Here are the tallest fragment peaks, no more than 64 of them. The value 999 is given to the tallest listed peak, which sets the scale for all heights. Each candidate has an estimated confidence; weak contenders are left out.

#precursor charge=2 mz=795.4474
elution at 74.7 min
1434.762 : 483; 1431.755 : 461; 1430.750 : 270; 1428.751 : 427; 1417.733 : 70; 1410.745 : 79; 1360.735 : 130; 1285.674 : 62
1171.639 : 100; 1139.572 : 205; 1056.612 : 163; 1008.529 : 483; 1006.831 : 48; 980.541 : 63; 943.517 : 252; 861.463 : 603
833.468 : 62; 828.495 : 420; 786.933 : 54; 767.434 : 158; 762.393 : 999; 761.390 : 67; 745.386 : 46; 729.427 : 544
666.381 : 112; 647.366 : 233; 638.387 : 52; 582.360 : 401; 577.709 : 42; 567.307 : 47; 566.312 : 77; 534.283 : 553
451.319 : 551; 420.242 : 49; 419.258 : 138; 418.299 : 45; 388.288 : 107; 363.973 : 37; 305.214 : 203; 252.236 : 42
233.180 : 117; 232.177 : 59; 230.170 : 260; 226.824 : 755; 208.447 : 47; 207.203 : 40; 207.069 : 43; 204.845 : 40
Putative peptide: [TMTpro]-NDIDVFMK[TMTpro] (confidence 99%)
Modifications: a TMTpro tag on the N-terminus and a TMTpro tag on K8
Chemical formula: C59[13C]14H118N12[15N]4O20S
Theoretical neutral mass: 1588.8780 Da
Protein: Thiol:disulfide interchange protein tlpA (resA, Q6MJ38)
Precursor neutral mass: 1588.880 Da
Assigned peaks: 305.214 [cleaved tag], 419.258 [b1], 451.319 [y1], 534.283 [b2], 582.360 [y2], 647.366 [b3], 729.427 [y3], 762.393 [b4], 786.933 [precursor-NH3 2+], 828.495 [y4], 833.468 [a5], 861.463 [b5], 943.517 [y5], 980.541 [a6], 1008.529 [b6], 1056.612 [y6], 1139.572 [b7], 1171.639 [y7]

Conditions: Sample origin: Bdellovibrio bacteriovorus HD100. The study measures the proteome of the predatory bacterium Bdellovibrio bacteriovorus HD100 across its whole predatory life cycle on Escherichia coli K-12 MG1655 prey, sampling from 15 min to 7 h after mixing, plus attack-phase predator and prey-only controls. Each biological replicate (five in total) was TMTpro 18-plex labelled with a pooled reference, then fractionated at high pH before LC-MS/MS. Experimental condition: strain: HD100 and K-12 MG1655; material: cell pellet; genotype: wild type; medium: Ca/HEPES buffer. enzyme=trypsin. Run on Orbitrap Fusion Lumos.